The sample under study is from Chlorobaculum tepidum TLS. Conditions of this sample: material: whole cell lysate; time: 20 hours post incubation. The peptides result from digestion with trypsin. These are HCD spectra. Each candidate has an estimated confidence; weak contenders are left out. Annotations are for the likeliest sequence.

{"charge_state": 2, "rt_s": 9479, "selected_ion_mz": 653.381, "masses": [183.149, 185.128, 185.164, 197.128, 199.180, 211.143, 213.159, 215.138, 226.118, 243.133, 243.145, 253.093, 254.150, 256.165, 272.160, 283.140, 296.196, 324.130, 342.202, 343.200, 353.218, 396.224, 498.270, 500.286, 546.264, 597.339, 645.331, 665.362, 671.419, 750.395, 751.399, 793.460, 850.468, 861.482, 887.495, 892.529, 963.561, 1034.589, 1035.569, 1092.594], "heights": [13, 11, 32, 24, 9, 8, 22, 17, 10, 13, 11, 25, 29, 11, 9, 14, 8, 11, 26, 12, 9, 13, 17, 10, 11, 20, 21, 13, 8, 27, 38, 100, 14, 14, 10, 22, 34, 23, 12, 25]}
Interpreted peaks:
mz,ion
498.270,y4
597.339,y5
793.460,y7
892.529,y8
963.561,y9
272.160,b3
343.200,b4
254.150,b3-18
396.224,b5-18
256.165,int IAA
296.196,int VPV
353.218,int PVVG
500.286,int PVVGF
Proposed peptide: GTIAAVPVVGFFK
ID confidence: near certain
Theoretical neutral mass: 1304.7493 Da
Intensity explained: 39%
Taxon: Chlorobaculum tepidum
Measured neutral mass: 1304.747 Da
Order not fixed by the main ion series: G1-I3, P7-V8, G10-K13